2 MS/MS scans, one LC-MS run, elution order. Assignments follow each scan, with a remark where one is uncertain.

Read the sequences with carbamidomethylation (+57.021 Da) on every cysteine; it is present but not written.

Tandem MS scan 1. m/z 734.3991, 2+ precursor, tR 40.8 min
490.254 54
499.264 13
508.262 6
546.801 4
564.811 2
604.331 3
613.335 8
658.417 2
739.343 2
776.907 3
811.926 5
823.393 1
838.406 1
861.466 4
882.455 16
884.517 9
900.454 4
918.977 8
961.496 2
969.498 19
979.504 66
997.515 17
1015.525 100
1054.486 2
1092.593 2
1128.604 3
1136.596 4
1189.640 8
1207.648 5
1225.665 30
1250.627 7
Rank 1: not identified
Neutral mass: 1466.784 Da

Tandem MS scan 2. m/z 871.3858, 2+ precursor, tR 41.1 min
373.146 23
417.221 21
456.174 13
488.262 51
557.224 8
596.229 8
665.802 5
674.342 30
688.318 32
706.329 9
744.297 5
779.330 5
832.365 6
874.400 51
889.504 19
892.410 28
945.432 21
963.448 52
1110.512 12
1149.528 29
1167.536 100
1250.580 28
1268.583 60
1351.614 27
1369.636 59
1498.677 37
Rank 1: unidentified
Neutral mass: 1740.757 Da

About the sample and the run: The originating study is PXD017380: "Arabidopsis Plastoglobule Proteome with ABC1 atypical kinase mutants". The specimen is from Arabidopsis thaliana. The sample: strain: Col-0; time: 2.5 weeks growth; medium: soil, 16 hour photoperiod. The peptides result from digestion with trypsin. Source instrument: Q Exactive.